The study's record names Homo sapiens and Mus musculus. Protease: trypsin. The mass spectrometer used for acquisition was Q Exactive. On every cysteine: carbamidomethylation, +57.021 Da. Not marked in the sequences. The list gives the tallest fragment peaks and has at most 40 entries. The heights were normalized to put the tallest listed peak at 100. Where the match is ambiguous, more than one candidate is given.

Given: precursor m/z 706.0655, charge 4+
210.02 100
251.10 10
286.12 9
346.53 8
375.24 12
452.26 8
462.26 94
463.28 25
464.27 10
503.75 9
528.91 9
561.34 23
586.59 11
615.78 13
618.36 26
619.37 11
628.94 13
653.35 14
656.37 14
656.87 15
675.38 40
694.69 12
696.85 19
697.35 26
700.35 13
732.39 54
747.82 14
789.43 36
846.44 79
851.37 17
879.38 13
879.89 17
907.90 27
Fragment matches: y3 (375.24) | y4 (462.26) | y5 (561.34) | y6 (618.36) | y7 (675.38) | y8 (732.39) | y9 (789.43) | y10 (846.44) | y11(2+) (503.75) | b2 (251.10)
Possible identities: {"YSSSKHYSSSRSGGGGGGGGCGGGGGVSSLR as its M+2 isotope": 0.90}
Modified residues: only the fixed ones
Chemical formula: C111H175N41O44S
Monoisotopic mass: 2818.2437 Da
Share of listed intensity explained: 48%
Source protein: Keratin, type I cytoskeletal 10 (KRT10, P13645)
Location: 5-35
Neutral mass: 2820.233 Da (M+2 peak)